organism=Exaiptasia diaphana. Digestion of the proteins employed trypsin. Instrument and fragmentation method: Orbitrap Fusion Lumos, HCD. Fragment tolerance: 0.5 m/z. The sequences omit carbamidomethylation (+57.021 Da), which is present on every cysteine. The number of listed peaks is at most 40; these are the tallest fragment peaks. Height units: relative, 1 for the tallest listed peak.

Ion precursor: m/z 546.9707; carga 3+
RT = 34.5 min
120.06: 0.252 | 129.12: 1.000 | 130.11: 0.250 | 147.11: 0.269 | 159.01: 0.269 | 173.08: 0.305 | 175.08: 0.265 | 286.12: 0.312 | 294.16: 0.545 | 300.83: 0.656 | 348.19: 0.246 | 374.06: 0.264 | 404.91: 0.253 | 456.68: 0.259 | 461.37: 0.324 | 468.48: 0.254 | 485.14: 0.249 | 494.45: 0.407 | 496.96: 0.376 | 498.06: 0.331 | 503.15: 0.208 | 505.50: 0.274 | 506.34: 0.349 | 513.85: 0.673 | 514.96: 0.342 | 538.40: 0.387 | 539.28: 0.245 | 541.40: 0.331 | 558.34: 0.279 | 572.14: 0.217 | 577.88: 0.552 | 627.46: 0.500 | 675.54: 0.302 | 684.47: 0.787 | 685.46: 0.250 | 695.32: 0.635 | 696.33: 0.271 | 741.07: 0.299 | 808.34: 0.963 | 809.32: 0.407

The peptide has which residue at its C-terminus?
Arginine, i.e. R.

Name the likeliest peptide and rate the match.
{"SAINVKPLTDDRGPR": "high"}

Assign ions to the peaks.
159.01 b2, 175.08 y1, 300.83 y5^2, 485.14 b5 or y4, 494.45 y13^3, 513.85 y9^2, 577.88 y10^2 or b11^2, 627.46 y11^2, 684.47 y12^2 or b13^2, 741.07 y13^2